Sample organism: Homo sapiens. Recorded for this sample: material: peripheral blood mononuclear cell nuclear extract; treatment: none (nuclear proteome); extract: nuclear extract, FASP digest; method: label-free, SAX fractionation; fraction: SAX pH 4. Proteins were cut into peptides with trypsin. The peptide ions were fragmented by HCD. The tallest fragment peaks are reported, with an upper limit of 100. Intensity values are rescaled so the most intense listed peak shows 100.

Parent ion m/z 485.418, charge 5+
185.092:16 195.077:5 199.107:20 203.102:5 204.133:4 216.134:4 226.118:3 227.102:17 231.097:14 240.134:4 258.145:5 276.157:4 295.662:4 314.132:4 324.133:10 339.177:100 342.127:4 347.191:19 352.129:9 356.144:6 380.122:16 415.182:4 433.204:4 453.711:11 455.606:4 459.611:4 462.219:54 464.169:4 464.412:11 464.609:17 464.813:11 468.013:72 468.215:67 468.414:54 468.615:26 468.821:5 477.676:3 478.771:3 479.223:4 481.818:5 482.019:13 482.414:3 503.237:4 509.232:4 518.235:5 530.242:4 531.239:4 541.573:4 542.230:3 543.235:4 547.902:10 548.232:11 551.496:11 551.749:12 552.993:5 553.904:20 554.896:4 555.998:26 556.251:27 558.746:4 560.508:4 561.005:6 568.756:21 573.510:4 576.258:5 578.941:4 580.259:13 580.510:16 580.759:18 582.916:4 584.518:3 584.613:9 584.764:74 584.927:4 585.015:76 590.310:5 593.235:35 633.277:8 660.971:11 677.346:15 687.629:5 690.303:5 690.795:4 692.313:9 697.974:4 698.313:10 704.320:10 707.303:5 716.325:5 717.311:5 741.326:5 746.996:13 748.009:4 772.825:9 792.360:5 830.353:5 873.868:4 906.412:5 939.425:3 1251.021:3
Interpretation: SPEETEKDKNETENDSKDAEK (good, 90%)
Modified residues: none; Molecular formula: C96H155N27O46; Calculated monoisotopic mass: 2422.0620 Da; Backbone bonds with an ion: 17 of 20; Protein match: Nucleosome-remodeling factor subunit BPTF (BPTF, Q12830); Measured neutral mass: 2422.054 Da; Order not fixed by the main ion series: T5-K7, E20-K21
Peak labels:
m/z 185.092: b2
m/z 258.145: y2-H2O
m/z 276.157: y2
m/z 295.662: y5²⁺
m/z 314.132: b3
m/z 339.177: y6²⁺
m/z 347.191: y3
m/z 356.144: int PEE
m/z 453.711: y8²⁺
m/z 462.219: y4
m/z 468.013: y20⁵⁺
m/z 468.215: y20⁵⁺ isotope
m/z 468.414: y20⁵⁺ 2nd isotope
m/z 468.615: y20⁵⁺ 3rd isotope
m/z 481.818: parent-H2O⁵⁺
m/z 482.019: parent-NH3⁵⁺
m/z 503.237: y13³⁺
m/z 509.232: y9-H2O²⁺
m/z 518.235: y9²⁺
m/z 541.573: y14³⁺
m/z 568.756: y10²⁺
m/z 582.916: b15³⁺
m/z 590.310: y5
m/z 633.277: y11²⁺
m/z 660.971: y17³⁺
m/z 677.346: y6
m/z 690.303: y12²⁺
m/z 746.996: y19³⁺
m/z 792.360: y7
m/z 873.868: b15²⁺
m/z 906.412: y8